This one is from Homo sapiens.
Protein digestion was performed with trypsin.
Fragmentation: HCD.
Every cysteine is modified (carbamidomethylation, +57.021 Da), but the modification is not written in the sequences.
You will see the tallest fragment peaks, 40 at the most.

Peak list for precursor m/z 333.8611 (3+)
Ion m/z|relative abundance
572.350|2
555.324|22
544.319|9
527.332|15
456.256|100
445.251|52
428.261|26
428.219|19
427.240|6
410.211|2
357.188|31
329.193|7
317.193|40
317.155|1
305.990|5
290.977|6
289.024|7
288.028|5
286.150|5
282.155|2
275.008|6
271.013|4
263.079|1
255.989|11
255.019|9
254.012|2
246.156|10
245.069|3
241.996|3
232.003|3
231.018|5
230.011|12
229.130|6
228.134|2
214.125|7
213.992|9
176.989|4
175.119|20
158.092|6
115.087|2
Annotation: 175.119 = y1 | 246.156 = y2 | 317.193 = y3 | 445.251 = y4 | 544.319 = y5 | 286.150 = b2 | 357.188 = b3 | 456.256 = b4 | 555.324 = b5 | 158.092 = y1-NH3 | 229.130 = y2-NH3 | 427.240 = y4-H2O | 329.193 = a3 | 428.261 = a4 | 527.332 = a5 | 228.134 = int. VQ
Top candidate: REAVVQAAR
Posterior probability: 99%
Molecular formula: C41H74N16O13; Monoisotopic mass: 998.5621 Da; Backbone bonds with an ion: 7 of 8; Species: Homo sapiens; Observed mass: 998.561 Da